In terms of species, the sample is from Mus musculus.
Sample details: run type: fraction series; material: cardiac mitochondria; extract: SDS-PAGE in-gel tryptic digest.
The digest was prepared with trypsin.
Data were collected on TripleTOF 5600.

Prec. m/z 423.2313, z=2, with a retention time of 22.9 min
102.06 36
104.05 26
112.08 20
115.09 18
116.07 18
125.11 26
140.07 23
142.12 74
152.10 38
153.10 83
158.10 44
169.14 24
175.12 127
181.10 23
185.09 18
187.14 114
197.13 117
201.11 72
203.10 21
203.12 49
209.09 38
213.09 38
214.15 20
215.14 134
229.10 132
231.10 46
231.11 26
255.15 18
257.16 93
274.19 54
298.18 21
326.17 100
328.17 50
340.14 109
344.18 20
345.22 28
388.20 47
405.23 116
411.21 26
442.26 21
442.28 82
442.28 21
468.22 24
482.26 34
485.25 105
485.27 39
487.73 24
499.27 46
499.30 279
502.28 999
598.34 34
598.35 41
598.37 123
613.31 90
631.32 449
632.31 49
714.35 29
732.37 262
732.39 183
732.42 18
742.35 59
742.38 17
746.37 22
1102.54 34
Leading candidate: LTEPMVR (0.99)
Modifications: none
Molecular formula: C36H64N10O11S
Explained intensity: 63%
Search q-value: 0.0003
Protein: NADH-ubiquinone oxidoreductase 75 kDa subunit, mitochondrial (Ndufs1, Q91VD9)
Residues: 302-308
Observed mass: 844.448 Da
Residues the ladder does not order: none
What each peak is: {"102.06": "imm E", "104.05": "imm M", "175.12": "y_1", "187.14": "a_2", "197.13": "b_2-18", "201.11": "internal PM-28", "213.09": "internal TE-18", "215.14": "b_2", "229.10": "internal PM", "231.10": "internal TE", "231.11": "internal MV", "257.16": "y_2-17", "274.19": "y_2", "326.17": "b_3-18", "344.18": "b_3", "388.20": "y_3-17", "405.23": "y_3", "485.25": "y_4-17", "502.28": "y_4", "613.31": "y_5-18", "631.32": "y_5", "714.35": "y_6-18", "732.37": "y_6"}